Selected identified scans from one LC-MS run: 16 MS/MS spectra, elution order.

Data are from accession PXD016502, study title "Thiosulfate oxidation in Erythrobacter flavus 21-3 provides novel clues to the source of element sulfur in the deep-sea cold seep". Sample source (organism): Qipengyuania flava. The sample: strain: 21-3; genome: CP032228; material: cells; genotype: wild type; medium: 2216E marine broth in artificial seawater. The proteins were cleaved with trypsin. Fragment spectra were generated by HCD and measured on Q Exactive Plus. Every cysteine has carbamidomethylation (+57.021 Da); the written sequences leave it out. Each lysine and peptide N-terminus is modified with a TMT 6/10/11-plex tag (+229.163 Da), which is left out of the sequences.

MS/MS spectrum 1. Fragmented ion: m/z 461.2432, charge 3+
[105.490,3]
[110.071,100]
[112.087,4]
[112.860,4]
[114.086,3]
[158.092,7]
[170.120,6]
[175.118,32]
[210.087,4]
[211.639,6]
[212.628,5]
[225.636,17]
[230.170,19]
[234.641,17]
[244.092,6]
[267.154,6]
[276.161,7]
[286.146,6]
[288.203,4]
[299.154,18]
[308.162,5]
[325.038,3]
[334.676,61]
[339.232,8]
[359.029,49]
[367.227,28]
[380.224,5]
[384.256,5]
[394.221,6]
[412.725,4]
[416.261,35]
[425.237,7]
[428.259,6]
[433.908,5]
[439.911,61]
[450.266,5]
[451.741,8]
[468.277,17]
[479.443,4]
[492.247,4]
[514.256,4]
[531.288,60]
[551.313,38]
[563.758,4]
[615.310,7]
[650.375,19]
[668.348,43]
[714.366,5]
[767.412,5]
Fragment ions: y1 +R at 175.118, y2 +L at 288.203, y3 +Q at 416.261, y4 +D at 531.288, y5 +H at 668.348, y5^2 at 334.676, y6 +V at 767.412, b1 +H at 367.227, b2 +T at 468.277, b2^2 at 234.641, b3 +M[Oxidation] at 615.310, b3^2 at 308.162, y1-17 at 158.092, y4-17 at 514.256, b2-18 at 450.266, b2-18^2 at 225.636, b3-64 at 551.313, b3-18^2 at 299.154, a1 at 339.232, prec-64^3 at 439.911, internal DQ at 244.092, H immonium at 110.071, R-17 immonium at 112.087, cleaved tag at 230.170
Ranking:
- HTM[Oxidation]VHDQLR (confidence 0.99)
Modified residues: oxidation on M3
Formula: C55[13C]4H97N18[15N]O17S
Share of listed intensity explained: 77%

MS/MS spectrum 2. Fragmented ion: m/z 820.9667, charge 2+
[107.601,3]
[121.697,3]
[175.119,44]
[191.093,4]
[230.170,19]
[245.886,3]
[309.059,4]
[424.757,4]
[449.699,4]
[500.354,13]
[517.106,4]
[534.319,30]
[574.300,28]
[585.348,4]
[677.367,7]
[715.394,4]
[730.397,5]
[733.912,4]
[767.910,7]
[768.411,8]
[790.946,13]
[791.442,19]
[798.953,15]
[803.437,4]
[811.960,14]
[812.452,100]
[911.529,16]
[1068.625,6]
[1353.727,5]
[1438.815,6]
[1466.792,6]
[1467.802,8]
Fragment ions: y1 +R at 175.119, y4 +VLI at 500.354, y8 at 911.529, y9^2 +R at 534.319, b3 +QTD at 574.300, b4 +R at 730.397, b10 at 1353.727, b10^2 at 677.367, b11 +I at 1466.792, b11^2 at 733.912, a11 at 1438.815, prec-18^2 at 811.960, prec-17^2 at 812.452, cleaved tag at 230.170, b11 iso1 at 1467.802
Ranking:
- QTDRPQGEVLIR (confidence 0.90)
Modified residues: only the fixed ones
Formula: C67[13C]4H122N21[15N]O22
Share of listed intensity explained: 74%

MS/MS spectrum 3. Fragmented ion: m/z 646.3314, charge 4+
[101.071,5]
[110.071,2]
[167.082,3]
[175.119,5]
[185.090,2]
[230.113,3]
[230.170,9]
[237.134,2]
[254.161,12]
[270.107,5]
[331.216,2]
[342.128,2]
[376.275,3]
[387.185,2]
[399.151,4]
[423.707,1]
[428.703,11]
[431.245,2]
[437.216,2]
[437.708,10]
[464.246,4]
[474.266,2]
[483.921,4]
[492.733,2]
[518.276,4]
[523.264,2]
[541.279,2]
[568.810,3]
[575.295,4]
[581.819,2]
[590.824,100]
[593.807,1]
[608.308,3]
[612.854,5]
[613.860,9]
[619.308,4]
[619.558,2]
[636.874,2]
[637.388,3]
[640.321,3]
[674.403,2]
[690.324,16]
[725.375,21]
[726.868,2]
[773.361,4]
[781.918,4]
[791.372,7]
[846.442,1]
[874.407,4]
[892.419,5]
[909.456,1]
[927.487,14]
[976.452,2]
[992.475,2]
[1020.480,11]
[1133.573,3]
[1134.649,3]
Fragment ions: y1 +R at 175.119, y4 +PTT at 474.266, y9 at 927.487, y9^2 at 464.246, y11^2 +PR at 590.824, y14^2 +PGD at 725.375, y14^3 at 483.921, y15^2 +L at 781.918, b2 +NS at 431.245, b3 +S at 518.276, b4 +G at 575.295, b5 +D at 690.324, b6 +T at 791.372, b7 +T at 892.419, b8 +Q at 1020.480, y11-18^2 at 581.819, b6-18 at 773.361, b7-18 at 874.407, internal PS-18 at 167.082, internal PS at 185.090, internal TQ at 230.113, internal PR at 254.161, internal PGD at 270.107, internal PGDPR at 523.264, Q immonium at 101.071, cleaved tag at 230.170
Ranking:
- NSSGDTTQLPGDPRPPSTAPTTR (confidence 0.99)
Modified residues: only the fixed ones
Formula: C104[13C]4H177N32[15N]O40
Share of listed intensity explained: 73%

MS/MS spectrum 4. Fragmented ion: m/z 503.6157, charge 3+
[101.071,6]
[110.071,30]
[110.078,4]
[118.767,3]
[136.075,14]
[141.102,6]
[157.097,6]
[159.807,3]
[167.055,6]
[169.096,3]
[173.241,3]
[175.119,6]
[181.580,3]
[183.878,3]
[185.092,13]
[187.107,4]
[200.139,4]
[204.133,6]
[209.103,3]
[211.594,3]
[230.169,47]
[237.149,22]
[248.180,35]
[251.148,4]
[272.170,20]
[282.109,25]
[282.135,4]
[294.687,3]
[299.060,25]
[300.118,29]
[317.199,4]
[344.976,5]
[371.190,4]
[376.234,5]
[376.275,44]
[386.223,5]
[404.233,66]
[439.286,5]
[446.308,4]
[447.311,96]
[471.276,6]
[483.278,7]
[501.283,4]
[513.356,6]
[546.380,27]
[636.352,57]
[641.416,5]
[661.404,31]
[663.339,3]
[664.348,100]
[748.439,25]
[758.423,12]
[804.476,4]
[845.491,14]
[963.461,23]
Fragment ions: y1 +K at 376.275, y2 +A at 447.311, y3 +V at 546.380, y4 +D at 661.404, y5 +S at 748.439, y6 +P at 845.491, b1 +S at 317.199, b2 +S at 404.233, b3 +P at 501.283, b4 +Y at 664.348, b7 +PSD at 963.461, b2-18 at 386.223, b3-18 at 483.278, a2 at 376.234, a4 at 636.352, internal SP-28 at 157.097, internal SP at 185.092, internal PSD-18 at 282.109, internal PSD at 300.118, Y immonium at 136.075, cleaved tag at 230.169
Ranking:
- SSPYPSDVAK (confidence 0.99)
Modified residues: only the fixed ones
Formula: C62[13C]8H111N13[15N]2O21
Share of listed intensity explained: 71%

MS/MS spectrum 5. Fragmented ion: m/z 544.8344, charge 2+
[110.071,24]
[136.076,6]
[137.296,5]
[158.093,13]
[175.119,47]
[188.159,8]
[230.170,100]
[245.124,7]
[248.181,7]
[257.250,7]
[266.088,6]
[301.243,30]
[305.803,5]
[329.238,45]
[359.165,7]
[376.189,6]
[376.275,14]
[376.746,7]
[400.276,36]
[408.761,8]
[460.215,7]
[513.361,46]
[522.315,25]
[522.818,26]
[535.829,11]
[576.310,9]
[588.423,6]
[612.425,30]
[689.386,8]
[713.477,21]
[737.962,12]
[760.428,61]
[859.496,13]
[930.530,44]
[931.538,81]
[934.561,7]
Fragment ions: y1 +R at 175.119, y4 +GGS at 376.189, y6 +VT at 576.310, y7 +L at 689.386, y8 +A at 760.428, b1 +V at 329.238, b2 +A at 400.276, b3 +L at 513.361, b4 +V at 612.425, b5 +T at 713.477, y1-17 at 158.093, y2-17 at 245.124, y4-17 at 359.165, y5-17 at 460.215, a1 at 301.243, prec-18^2 at 535.829, cleaved tag at 230.170
Ranking:
- VALVTGGSR (confidence 0.99)
Modified residues: only the fixed ones
Formula: C44[13C]4H86N13[15N]O14
Share of listed intensity explained: 61%

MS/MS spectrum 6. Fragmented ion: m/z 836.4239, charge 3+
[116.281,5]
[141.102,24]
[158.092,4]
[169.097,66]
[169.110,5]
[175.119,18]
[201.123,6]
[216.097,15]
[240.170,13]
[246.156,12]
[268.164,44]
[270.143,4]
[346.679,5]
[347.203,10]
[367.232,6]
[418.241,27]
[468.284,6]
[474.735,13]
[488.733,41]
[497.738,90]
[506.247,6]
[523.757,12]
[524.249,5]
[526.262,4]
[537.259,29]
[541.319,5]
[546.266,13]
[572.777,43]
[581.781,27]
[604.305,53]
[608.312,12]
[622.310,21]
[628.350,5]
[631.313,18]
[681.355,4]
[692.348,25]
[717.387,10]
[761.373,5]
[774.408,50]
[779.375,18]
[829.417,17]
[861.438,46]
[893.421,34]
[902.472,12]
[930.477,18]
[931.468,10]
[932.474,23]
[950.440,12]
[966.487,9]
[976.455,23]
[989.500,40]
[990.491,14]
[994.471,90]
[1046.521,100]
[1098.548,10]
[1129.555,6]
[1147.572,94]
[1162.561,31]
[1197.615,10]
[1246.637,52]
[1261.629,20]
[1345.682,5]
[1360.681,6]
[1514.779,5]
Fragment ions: y1 +R at 175.119, y2 +A at 246.156, y3 +T at 347.203, y4 +A at 418.241, y6 +GE at 604.305, y7 +L at 717.387, y8 +G at 774.408, y9 +S at 861.438, y10 +A at 932.474, y11 +G at 989.500, y12 +G at 1046.521, y13 +T at 1147.572, y14 +V at 1246.637, b2 +M[Oxidation]E at 506.247, b4 +VS at 692.348, b5 +S at 779.375, b6 +N at 893.421, b7 +T at 994.471, b9 +PA at 1162.561, b10 +V at 1261.629, y1-17 at 158.092, y13-18 at 1129.555, b3-64 at 541.319, b4-64 at 628.350, b5-18 at 761.373, b7-64 at 930.477, b7-18 at 976.455, internal PA-28 at 141.102, internal PA at 169.097, internal VT at 201.123, internal NT at 216.097, internal PAV at 268.164, internal TPA at 270.143, internal PAVV at 367.232, internal PAVVT at 468.284
Ranking:
- M[Oxidation]EVSSNTPAVVTGGASGLGEATAR (confidence 0.99)
Modified residues: oxidation on M1
Formula: C100[13C]4H176N29[15N]O39S
Share of listed intensity explained: 68%

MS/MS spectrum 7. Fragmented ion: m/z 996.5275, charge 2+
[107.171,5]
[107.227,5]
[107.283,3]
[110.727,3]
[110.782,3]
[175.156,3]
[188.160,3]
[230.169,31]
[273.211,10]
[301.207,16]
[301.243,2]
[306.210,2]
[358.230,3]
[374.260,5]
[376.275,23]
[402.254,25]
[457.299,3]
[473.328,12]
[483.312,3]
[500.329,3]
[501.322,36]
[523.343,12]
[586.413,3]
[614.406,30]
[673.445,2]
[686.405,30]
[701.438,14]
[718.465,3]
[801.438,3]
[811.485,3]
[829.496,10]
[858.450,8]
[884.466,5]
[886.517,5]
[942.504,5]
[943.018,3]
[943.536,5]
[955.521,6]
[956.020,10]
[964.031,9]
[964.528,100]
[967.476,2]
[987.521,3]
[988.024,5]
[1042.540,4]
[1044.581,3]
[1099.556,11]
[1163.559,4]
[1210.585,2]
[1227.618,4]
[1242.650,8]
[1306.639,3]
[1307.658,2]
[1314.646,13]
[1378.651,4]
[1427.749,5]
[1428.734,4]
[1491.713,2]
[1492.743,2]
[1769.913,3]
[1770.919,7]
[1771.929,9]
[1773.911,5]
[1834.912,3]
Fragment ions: y1 +K at 376.275, y2 +F at 523.343, y3 +Y at 686.405, y4 +D at 801.438, y8 at 1163.559, y10 +SQ at 1378.651, b1 +A at 301.207, b2 +T at 402.254, b3 +V at 501.322, b4 +L at 614.406, b5 +S at 701.438, b6 +Q at 829.496, b7 +G at 886.517, b8 +G at 943.536, b9 +T at 1044.581, b11 +M[Oxidation]D at 1306.639, y5-64 at 884.466, y7-64 at 1042.540, y8-64 at 1099.556, y9-64 at 1227.618, y10-64 at 1314.646, b3-18 at 483.312, b6-18 at 811.485, b11-64 at 1242.650, a1 at 273.211, a2 at 374.260, a3 at 473.328, a4 at 586.413, a5 at 673.445, prec-64^2 at 964.528, prec-18^2 at 987.521, cleaved tag at 230.169, prec-18^2 iso1 at 988.024
Ranking:
- ATVLSQGGTM[Oxidation]DYFK (confidence 0.99)
Modified residues: oxidation on M10
Formula: C83[13C]8H144N18[15N]2O27S
Share of listed intensity explained: 78%

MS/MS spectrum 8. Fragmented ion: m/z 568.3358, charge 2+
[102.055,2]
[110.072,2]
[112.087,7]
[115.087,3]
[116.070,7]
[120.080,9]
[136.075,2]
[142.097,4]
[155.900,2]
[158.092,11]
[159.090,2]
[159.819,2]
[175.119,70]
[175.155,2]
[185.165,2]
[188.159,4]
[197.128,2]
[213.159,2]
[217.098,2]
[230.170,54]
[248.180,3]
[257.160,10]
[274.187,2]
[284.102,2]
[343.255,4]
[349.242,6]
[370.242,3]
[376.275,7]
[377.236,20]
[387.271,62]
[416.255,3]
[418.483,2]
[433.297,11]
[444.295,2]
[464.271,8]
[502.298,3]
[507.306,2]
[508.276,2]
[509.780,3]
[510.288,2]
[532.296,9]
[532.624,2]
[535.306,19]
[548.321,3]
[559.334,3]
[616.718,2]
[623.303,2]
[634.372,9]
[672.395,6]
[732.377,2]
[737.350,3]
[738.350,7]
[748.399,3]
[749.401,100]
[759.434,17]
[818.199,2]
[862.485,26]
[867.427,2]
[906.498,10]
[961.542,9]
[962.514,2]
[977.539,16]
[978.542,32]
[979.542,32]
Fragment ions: y1 +R at 175.119, y2 +V at 274.187, y3 +L at 387.271, y4 +D at 502.298, y6 +AV at 672.395, y7 +S at 759.434, b1 +F at 377.236, b2 +S at 464.271, b3 +A at 535.306, b4 +V at 634.372, b5 +D at 749.401, b6 +L at 862.485, b7 +V at 961.542, y1-17 at 158.092, y2-17 at 257.160, y3-17 at 370.242, a1 at 349.242, a3 at 507.306, prec-18^2 at 559.334, internal LV-28 at 185.165, internal LV at 213.159, R-17 immonium at 112.087, F immonium at 120.080, cleaved tag at 230.170
Ranking:
- FSAVDLVR (confidence 0.99)
Modified residues: only the fixed ones
Formula: C49[13C]4H87N12[15N]O14
Share of listed intensity explained: 69%

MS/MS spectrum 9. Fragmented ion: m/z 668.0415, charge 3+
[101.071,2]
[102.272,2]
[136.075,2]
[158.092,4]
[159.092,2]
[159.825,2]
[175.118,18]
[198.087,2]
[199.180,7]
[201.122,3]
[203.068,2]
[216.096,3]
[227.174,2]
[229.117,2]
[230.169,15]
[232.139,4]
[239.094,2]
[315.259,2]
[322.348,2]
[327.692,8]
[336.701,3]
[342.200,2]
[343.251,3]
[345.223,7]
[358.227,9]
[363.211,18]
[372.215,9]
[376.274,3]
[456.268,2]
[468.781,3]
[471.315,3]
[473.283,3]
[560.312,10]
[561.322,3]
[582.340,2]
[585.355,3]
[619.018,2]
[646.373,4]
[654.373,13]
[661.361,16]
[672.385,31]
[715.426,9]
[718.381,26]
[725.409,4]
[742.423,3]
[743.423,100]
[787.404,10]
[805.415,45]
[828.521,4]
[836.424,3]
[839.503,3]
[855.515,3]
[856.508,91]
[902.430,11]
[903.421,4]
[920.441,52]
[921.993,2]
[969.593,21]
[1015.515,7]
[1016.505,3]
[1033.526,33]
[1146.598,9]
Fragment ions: y1 +R at 175.118, y2 +G at 232.139, y3 +L at 345.223, y4 +Q at 473.283, y5 +S at 560.312, y6 +T at 661.361, y7 +G at 718.381, y8 +S at 805.415, y9 +D at 920.441, y10 +L at 1033.526, y11 +I at 1146.598, b1 +Q at 358.227, b2 +L at 471.315, b4 +GG at 585.355, b5 +S at 672.385, b6 +A at 743.423, b7 +L at 856.508, b8 +I at 969.593, y1-17 at 158.092, y8-18 at 787.404, y9-18 at 902.430, y9-17 at 903.421, y10-18 at 1015.515, y10-17 at 1016.505, b5-18 at 654.373, b6-18 at 725.409, a6 at 715.426, internal SQ-18 at 198.087, internal LI-28 at 199.180, internal LD-28 at 201.122, internal DS at 203.068, internal SQ at 216.096, internal LI at 227.174, internal LD at 229.117, internal ILD at 342.200, Q immonium at 101.071, cleaved tag at 230.169
Ranking:
- QLGGSALILDSGTSQLGR (confidence 0.99)
Modified residues: only the fixed ones
Formula: C82[13C]4H149N24[15N]O29
Share of listed intensity explained: 87%

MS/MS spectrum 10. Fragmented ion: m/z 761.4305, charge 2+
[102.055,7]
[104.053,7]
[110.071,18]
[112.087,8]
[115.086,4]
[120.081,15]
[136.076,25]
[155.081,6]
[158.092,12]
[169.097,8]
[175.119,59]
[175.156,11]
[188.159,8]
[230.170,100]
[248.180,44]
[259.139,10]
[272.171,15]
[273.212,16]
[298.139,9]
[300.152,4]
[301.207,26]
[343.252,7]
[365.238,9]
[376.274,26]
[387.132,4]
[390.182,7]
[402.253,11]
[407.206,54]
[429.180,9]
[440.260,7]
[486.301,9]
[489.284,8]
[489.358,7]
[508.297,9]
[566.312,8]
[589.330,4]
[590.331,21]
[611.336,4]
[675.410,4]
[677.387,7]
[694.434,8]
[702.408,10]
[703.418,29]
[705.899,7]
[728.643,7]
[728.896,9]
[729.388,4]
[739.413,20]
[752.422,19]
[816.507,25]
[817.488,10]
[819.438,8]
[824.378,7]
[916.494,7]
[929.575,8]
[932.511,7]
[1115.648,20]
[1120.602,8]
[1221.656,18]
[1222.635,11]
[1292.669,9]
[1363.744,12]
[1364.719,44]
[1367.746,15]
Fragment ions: y1 +R at 175.119, y3 +MT at 407.206, y7 at 819.438, y8 +I at 932.511, y10 +ST at 1120.602, y11 +T at 1221.656, y11^2 at 611.336, b1 +A at 301.207, b2 +T at 402.253, b3 +S at 489.284, b4 +T at 590.331, b5 +I at 703.418, b6 +L at 816.507, b7 +L at 929.575, b9 +AD at 1115.648, y1-17 at 158.092, y2-17 at 259.139, y3-17 at 390.182, a1 at 273.212, prec-18^2 at 752.422, internal LAD at 300.152, M immonium at 104.053, R-17 immonium at 112.087, cleaved tag at 230.170
Ranking:
- ATSTILLADMTR (confidence 0.99)
Modified residues: only the fixed ones
Formula: C62[13C]4H117N16[15N]O21S
Share of listed intensity explained: 51%

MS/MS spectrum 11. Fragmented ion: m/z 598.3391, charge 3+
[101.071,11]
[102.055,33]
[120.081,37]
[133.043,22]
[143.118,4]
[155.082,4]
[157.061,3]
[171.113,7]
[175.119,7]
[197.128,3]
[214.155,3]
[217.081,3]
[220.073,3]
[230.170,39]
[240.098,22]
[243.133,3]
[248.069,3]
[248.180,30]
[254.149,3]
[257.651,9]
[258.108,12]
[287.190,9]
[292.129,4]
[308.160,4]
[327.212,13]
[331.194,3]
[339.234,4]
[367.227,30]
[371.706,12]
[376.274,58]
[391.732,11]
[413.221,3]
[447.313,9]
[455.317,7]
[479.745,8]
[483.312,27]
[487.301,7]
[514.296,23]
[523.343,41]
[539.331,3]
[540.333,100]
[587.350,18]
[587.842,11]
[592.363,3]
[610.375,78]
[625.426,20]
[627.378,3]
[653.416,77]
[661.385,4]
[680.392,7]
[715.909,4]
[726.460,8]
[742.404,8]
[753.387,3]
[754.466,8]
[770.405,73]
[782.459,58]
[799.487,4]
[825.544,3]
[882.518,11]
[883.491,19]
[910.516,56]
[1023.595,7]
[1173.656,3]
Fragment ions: y1 +K at 376.274, y2 +F at 523.343, y3 +S at 610.375, y4 +C at 770.405, y5 +L at 883.491, b1 +G at 287.190, b3 +PV at 483.312, b4 +G at 540.333, b5 +L at 653.416, b6 +E at 782.459, b7 +Q at 910.516, b8 +L at 1023.595, y3-18 at 592.363, a3 at 455.317, a5 at 625.426, a6 at 754.466, a7 at 882.518, internal GL-28 at 143.118, internal GL at 171.113, internal PV at 197.128, internal CS-28 at 220.073, internal EQ-18 at 240.098, internal LE at 243.133, internal CS at 248.069, internal PVG at 254.149, internal EQ at 258.108, Q immonium at 101.071, E immonium at 102.055, F immonium at 120.081, C(cam) immonium at 133.043, cleaved tag at 230.170
Ranking:
- GPVGLEQLCSFK (confidence 0.99)
Modified residues: only the fixed ones
Formula: C75[13C]8H135N17[15N]2O22S
Share of listed intensity explained: 76%

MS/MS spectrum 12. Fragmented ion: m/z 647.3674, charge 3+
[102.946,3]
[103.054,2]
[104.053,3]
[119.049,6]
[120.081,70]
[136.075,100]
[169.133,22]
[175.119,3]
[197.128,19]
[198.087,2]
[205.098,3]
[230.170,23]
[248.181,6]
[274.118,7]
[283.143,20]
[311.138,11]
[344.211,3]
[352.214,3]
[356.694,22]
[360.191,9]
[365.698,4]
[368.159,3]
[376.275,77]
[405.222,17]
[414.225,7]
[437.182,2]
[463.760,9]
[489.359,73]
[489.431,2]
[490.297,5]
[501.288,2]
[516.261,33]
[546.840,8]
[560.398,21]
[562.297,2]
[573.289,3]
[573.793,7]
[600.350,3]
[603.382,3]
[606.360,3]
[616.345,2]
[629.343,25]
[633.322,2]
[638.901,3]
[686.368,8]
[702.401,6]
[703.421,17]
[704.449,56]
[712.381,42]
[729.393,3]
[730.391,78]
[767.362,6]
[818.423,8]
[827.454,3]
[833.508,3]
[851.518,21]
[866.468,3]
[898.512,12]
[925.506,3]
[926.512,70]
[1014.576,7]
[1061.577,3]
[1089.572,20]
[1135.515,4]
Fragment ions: y1 +K at 376.275, y2 +L at 489.359, y3 +A at 560.398, y5 +GS at 704.449, y6 +F at 851.518, y7 +Y at 1014.576, b1 +N at 344.211, b3 +GD at 516.261, b4 +L at 629.343, b5 +T at 730.391, b6 +P at 827.454, b7 +V at 926.512, b8 +Y at 1089.572, y6-18 at 833.508, b5-18 at 712.381, a5 at 702.401, a7 at 898.512, a8 at 1061.577, internal PV-28 at 169.133, internal PV at 197.128, internal FG at 205.098, internal YF-28 at 283.143, internal YF at 311.138, internal PVY at 360.191, internal YFG at 368.159, F immonium at 120.081, Y immonium at 136.075, cleaved tag at 230.170
Ranking:
- NGDLTPVYFGSALK (confidence 0.99)
Modified residues: only the fixed ones
Formula: C84[13C]8H144N18[15N]2O25
Share of listed intensity explained: 81%

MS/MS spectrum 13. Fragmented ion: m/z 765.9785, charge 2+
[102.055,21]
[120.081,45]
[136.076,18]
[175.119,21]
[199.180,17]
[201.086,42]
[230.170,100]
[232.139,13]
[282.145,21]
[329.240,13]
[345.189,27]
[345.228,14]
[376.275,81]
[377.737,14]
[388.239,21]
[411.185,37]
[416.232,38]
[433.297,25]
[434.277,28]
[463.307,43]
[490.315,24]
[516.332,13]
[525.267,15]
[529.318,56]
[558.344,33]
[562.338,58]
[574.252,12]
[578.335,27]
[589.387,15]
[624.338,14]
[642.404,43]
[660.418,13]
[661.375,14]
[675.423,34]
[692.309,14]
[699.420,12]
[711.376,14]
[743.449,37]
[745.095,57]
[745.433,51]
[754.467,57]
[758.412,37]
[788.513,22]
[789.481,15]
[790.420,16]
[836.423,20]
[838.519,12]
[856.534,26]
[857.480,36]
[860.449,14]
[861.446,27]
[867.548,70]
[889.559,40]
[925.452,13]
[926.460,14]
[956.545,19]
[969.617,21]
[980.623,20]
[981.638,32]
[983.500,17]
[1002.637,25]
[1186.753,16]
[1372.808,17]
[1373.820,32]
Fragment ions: y1 +K at 376.275, y3 +GE at 562.338, y4 +L at 675.423, y5 +L at 788.513, y6 +T at 889.559, y7 +L at 1002.637, y9 +AL at 1186.753, b2 +DA at 416.232, b3 +L at 529.318, b4 +L at 642.404, b5 +T at 743.449, b6 +L at 856.534, b7 +L at 969.617, b6-18 at 838.519, a2 at 388.239, E immonium at 102.055, cleaved tag at 230.170
Ranking:
- DALLTLLGEK (confidence 0.99)
Modified residues: only the fixed ones
Formula: C64[13C]8H125N13[15N]2O20
Share of listed intensity explained: 36%

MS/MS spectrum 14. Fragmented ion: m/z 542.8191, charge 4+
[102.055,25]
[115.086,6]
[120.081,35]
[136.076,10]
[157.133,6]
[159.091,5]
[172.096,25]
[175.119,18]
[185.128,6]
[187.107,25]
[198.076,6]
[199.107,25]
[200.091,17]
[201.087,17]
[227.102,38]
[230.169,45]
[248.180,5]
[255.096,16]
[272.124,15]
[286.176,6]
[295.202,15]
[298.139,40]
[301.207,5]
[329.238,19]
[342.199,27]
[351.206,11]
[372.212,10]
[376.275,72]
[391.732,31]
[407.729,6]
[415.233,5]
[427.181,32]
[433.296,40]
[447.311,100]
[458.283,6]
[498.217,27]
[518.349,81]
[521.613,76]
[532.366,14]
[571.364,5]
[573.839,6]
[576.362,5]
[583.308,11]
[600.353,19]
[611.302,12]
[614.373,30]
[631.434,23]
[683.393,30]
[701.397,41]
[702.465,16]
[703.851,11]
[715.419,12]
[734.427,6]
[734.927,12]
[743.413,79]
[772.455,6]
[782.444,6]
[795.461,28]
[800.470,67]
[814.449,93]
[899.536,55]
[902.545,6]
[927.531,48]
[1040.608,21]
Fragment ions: y1 +K at 376.275, y2 +A at 447.311, y3 +A at 518.349, y4 +L at 631.434, y5 +A at 702.465, y7 +AE at 902.545, b1 +V at 329.238, b4 +VDA at 614.373, b5 +E at 743.413, b6 +A at 814.449, b7 +L at 927.531, b8 +L at 1040.608, a5 at 715.419, a7 at 899.536, internal AEA at 272.124, internal PEA at 298.139, internal PEAE at 427.181, internal PEAEA at 498.217, internal PEAEAL at 611.302, E immonium at 102.055, cleaved tag at 230.169
Ranking:
- VVDAEALLPEAEALAAK (confidence 0.99)
Modified residues: only the fixed ones
Formula: C92[13C]8H168N20[15N]2O30
Share of listed intensity explained: 53%

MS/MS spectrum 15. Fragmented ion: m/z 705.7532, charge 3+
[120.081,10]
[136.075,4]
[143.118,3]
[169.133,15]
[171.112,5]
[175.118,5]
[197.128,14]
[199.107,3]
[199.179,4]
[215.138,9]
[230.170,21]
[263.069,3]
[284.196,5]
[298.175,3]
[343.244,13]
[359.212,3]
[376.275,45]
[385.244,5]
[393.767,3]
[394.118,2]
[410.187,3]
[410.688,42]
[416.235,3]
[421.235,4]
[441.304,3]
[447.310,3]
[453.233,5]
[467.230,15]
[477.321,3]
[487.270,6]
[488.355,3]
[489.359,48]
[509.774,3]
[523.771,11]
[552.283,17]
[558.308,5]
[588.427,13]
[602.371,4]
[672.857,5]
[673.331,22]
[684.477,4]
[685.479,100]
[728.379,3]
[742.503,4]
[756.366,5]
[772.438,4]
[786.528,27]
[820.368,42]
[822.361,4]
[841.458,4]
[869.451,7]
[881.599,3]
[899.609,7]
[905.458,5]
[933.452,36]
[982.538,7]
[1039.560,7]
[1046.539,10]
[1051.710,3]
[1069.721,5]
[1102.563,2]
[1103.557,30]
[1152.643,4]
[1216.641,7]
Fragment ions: y1 +K at 376.275, y2 +I at 489.359, y3 +V at 588.427, y4 +P at 685.479, y4^2 at 343.244, y5 +T at 786.528, y5^2 at 393.767, y6 +L at 899.609, y8 +GL at 1069.721, b1 +E at 359.212, b2 +Q at 487.270, b3 +A at 558.308, b4 +D at 673.331, b5 +M[Oxidation] at 820.368, b6 +L at 933.452, b7 +I at 1046.539, b8 +G at 1103.557, b9 +L at 1216.641, y6-18 at 881.599, y6-18^2 at 441.304, y8-18 at 1051.710, b5-64 at 756.366, b6-64 at 869.451, b7-64 at 982.538, b8-64 at 1039.560, b9-64 at 1152.643, a6 at 905.458, internal IG-28 at 143.118, internal PV-28 at 169.133, internal IG at 171.112, internal PV at 197.128, internal TP at 199.107, internal LT at 215.138, internal DM[Oxidation] at 263.069, internal LIG at 284.196, internal TPV at 298.175, internal GLLT at 385.244, cleaved tag at 230.170
Ranking:
- EQADM[Oxidation]LIGLLTPVIK (confidence 0.99)
Modified residues: oxidation on M5
Formula: C90[13C]8H169N19[15N]2O27S
Share of listed intensity explained: 77%

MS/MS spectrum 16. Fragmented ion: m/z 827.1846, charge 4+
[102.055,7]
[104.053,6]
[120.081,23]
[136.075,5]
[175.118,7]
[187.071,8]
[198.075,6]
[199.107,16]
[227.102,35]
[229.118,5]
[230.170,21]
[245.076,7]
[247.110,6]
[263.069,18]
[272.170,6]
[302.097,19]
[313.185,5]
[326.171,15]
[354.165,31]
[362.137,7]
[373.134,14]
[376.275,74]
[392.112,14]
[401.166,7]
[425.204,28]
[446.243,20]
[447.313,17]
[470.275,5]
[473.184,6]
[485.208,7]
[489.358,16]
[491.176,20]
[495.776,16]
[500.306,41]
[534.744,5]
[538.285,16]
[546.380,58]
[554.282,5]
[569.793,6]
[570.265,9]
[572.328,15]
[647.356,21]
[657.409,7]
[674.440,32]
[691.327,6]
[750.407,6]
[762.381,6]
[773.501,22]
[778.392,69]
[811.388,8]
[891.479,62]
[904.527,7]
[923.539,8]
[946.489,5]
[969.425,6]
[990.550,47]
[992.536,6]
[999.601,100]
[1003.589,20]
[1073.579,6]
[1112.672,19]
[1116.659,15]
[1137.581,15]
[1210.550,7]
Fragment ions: y1 +K at 376.275, y2 +L at 489.358, y3 +G at 546.380, y4 +Q at 674.440, y5 +V at 773.501, y7 +PE at 999.601, y7^2 at 500.306, y8 +L at 1112.672, b5 at 647.356, b6 +M at 778.392, b7 +I at 891.479, b8 +V at 990.550, b9 +M[Oxidation] at 1137.581, y4-17 at 657.409, b4-18 at 572.328, b9-64 at 1073.579, internal GE at 187.071, internal PE-28 at 199.107, internal PE at 227.102, internal EV at 229.118, internal DE at 245.076, internal VM[Oxidation] at 247.110, internal M[Oxidation]D at 263.069, internal GED at 302.097, internal PEV at 326.171, internal VM[Oxidation]D at 362.137, internal GEDA at 373.134, internal M[Oxidation]DE at 392.112, internal VGED at 401.166, internal DEVE at 473.184, internal VM[Oxidation]DE at 491.176, E immonium at 102.055, M immonium at 104.053, cleaved tag at 230.170
Ranking:
- ASTTGMIVM[Oxidation]DEVEVGEDALLPEVQGLK (confidence 0.90)
Modified residues: oxidation on M9
Formula: C137[13C]8H243N31[15N]2O49S2
Share of listed intensity explained: 72%